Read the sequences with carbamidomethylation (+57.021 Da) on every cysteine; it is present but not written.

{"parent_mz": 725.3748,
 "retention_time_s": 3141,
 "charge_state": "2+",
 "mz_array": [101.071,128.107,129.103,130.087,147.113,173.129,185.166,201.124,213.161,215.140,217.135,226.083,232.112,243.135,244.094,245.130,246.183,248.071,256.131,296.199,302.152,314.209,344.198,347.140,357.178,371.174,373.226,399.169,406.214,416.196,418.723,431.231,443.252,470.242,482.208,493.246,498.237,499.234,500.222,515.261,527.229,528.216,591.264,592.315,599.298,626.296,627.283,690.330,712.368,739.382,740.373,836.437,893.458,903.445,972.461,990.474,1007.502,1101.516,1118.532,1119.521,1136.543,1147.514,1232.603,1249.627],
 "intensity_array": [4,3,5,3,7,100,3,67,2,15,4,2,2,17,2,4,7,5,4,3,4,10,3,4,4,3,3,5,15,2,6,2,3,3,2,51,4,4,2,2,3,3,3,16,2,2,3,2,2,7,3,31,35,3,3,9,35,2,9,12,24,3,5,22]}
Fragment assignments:
m/z 147.113: y1 +K
m/z 246.183: y2 +V
m/z 406.214: y3 +C
m/z 493.246: y4 +S
m/z 592.315: y5 +V
m/z 739.382: y6 +F
m/z 836.437: y7 +P
m/z 418.723: y7^2
m/z 893.458: y8 +G
m/z 1007.502: y9 +N
m/z 1136.543: y10 +E
m/z 1249.627: y11 +L
m/z 201.124: b2 +TV
m/z 314.209: b3 +L
m/z 443.252: b4 +E
m/z 129.103: y1-H2O
m/z 130.087: y1-NH3
m/z 990.474: y9-NH3
m/z 1118.532: y10-H2O
m/z 1119.521: y10-NH3
m/z 1232.603: y11-NH3
m/z 296.199: b3-H2O
m/z 173.129: a2
m/z 185.166: int(VL-CO)
m/z 213.161: int(VL)
m/z 215.140: int(LE-CO)
m/z 217.135: int(PF-CO)
m/z 226.083: int(EN-H2O)
m/z 243.135: int(LE)
m/z 244.094: int(EN)
m/z 245.130: int(PF)
m/z 248.071: int(SC)
m/z 302.152: int(GPF)
m/z 344.198: int(PFV)
m/z 347.140: int(VSC)
m/z 357.178: int(LEN)
m/z 416.196: int(NGPF)
m/z 431.231: int(PFVS)
m/z 591.264: int(PFVSC)
m/z 690.330: int(PFVSCV)
Shortlist:
- TVLENGPFVSCVK 0.99
Formula: C64H104N16O20S
Theoretical neutral mass: 1448.7334 Da
Precursor mass error: +1.2 ppm
Intensity explained: 89%
Bond coverage: 11 of 12
Source protein: Serotransferrin (LOC113916747, A0A6J2CBT6)
Precursor neutral mass: 1448.735 Da

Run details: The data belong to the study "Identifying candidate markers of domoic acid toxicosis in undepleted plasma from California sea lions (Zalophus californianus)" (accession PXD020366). Sample origin: Zalophus californianus. Recorded for this sample: material: plasma, undepleted. Proteolytic enzyme: trypsin. Spectra were acquired on Orbitrap Fusion Lumos.